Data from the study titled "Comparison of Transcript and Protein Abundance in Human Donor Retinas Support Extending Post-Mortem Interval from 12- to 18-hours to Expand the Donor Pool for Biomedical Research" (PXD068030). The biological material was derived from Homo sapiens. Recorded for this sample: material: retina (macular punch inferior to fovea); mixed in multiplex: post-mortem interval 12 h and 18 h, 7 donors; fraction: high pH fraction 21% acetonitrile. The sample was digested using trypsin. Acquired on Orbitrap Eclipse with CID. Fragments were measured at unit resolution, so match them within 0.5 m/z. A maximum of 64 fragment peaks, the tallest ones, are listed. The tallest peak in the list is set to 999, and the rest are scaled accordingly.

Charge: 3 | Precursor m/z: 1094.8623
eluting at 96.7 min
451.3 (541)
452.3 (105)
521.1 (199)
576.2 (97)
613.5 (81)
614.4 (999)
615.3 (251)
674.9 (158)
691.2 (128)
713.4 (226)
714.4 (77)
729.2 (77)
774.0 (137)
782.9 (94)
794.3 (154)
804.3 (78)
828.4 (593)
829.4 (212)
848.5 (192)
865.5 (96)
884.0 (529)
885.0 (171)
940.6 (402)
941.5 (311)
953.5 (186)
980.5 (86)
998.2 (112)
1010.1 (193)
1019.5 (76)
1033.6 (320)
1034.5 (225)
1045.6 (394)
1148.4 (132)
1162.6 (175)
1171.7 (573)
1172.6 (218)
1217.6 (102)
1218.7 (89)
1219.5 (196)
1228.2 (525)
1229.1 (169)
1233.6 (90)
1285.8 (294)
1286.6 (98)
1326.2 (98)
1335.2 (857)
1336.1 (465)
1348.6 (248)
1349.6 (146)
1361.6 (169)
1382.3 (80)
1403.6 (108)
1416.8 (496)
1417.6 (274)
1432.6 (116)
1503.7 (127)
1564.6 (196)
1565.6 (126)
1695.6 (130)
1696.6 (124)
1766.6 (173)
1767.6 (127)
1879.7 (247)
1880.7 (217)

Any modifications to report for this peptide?
Yes. Modification(s): a TMTpro tag on the N-terminus and a TMTpro tag on K23.

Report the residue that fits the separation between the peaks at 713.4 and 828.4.
For a gap of 115.0, the match is aspartate (D), with residue mass 115.0.

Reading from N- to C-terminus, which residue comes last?
Lysine (K)

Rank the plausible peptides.
#1 [TMTpro]-MENDPQEAESEMALDAEFLDVYK[TMTpro] [0.99]

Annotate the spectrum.
451.3 is y1 | 452.3 is y1 M+1 | 614.4 is y2 | 615.3 is y2 M+1 | 674.9 is b9++ | 713.4 is y3 | 714.4 is y3 M+1 | 774.0 is b11-H2O++ | 782.9 is b11++ | 794.3 is b4 | 828.4 is y4 | 829.4 is y4 M+1 | 848.5 is b12++ | 884.0 is b13++ | 940.6 is b14++ | 941.5 is y5 | 998.2 is b15++ | 1019.5 is b6 | 1033.6 is b16++ | 1148.4 is b7 | 1162.6 is b18-H2O++ | 1171.7 is b18++ | 1217.6 is y7 | 1218.7 is y7 M+1 | 1219.5 is b8 | 1228.2 is b19++ | 1285.8 is b20++ | 1326.2 is b21-H2O++ | 1335.2 is b21++ | 1348.6 is b9 | 1349.6 is b9 M+1 | 1403.6 is y9 | 1416.8 is b22++ | 1564.6 is b11 | 1565.6 is b11 M+1 | 1695.6 is b12 | 1696.6 is b12 M+1 | 1766.6 is b13 | 1767.6 is b13 M+1 | 1879.7 is b14 | 1880.7 is b14 M+1

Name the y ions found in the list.
y1, y2, y3, y4, y5, y7 and y9.